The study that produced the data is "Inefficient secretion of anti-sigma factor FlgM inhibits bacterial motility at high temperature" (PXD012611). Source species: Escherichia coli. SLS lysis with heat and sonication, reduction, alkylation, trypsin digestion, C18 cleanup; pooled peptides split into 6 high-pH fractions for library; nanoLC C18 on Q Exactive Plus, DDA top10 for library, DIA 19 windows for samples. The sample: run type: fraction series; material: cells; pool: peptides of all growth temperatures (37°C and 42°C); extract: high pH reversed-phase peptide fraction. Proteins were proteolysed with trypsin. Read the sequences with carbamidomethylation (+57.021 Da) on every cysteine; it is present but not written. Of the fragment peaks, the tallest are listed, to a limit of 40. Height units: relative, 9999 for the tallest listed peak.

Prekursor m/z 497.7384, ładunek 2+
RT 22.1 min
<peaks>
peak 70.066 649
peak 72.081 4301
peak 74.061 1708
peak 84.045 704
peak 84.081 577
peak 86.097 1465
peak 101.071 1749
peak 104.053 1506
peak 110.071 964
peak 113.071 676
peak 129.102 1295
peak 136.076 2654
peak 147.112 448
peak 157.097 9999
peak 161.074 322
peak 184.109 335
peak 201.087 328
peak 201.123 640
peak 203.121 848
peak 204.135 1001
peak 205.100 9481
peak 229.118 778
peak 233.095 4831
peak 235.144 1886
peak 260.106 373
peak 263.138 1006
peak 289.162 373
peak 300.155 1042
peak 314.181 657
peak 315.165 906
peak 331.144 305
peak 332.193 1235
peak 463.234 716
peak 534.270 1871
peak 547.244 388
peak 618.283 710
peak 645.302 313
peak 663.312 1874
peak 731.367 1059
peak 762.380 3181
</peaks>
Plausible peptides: {"TMVEAMQGK": "99%"}
Mods: none; Intensity explained: 64%; Bond coverage: 7 of 8; Protein's organism: Escherichia coli; Neutral mass: 993.462 Da; Residues whose order the peaks leave open: T1-M2
Explained peaks: 147.112 y1, 204.135 y2, 332.193 y3, 463.234 y4, 534.270 y5, 663.312 y6, 762.380 y7, 233.095 b2, 129.102 y1-H2O, 314.181 y3-H2O, 315.165 y3-NH3, 645.302 y6-H2O, 74.061 a1, 205.100 a2, 201.087 internal EA, 201.123 internal VE-CO, 229.118 internal VE, 260.106 internal MQ, 300.155 internal VEA, 331.144 internal AMQ, 72.081 immonium V, 84.045 immonium E-H2O, 84.081 immonium K-NH3, 101.071 immonium Q, 104.053 immonium M
Probable co-eluting peptide: VYLAEEGGR/2 at m/z 497.25, with 263.138 b2, 289.162 y3, 547.244 y5, 618.283 y6, 731.367 y7